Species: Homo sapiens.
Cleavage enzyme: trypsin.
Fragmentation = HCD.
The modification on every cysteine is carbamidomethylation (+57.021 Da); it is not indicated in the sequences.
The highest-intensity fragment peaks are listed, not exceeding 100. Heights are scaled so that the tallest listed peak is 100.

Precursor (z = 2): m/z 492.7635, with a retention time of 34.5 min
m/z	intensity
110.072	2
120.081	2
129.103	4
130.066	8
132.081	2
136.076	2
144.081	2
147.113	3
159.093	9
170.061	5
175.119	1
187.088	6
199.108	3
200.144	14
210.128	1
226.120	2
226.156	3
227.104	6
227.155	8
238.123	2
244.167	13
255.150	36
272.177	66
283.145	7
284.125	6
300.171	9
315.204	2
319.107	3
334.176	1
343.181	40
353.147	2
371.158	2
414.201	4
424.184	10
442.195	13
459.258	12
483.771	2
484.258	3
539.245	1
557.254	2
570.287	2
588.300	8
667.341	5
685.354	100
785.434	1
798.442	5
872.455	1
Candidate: WLPEGSAPK - 99%
PTMs: none | Monoisotopic mass: 983.5076 Da | Backbone bonds with an ion: 7 of 8 | Protein match: Protein KRBA1 (KRBA1, A5PL33) | Measured neutral mass: 983.512 Da
Marked peaks: y1-H2O 129.103; y1 147.113; Imm-W 159.093; internal PE-CO 199.108; y2-H2O 226.156; internal PE 227.104; y2 244.167; a2 272.177; internal PEG 284.125; b2 300.171; y3 315.204; y7-H2O^2 334.176; y7^2 343.181; internal PEGS 371.158; internal PEGSA 442.195; y5 459.258; internal PEGSAP 539.245; y6-H2O 570.287; y6 588.300; y7-H2O 667.341; y7 685.354; y8 798.442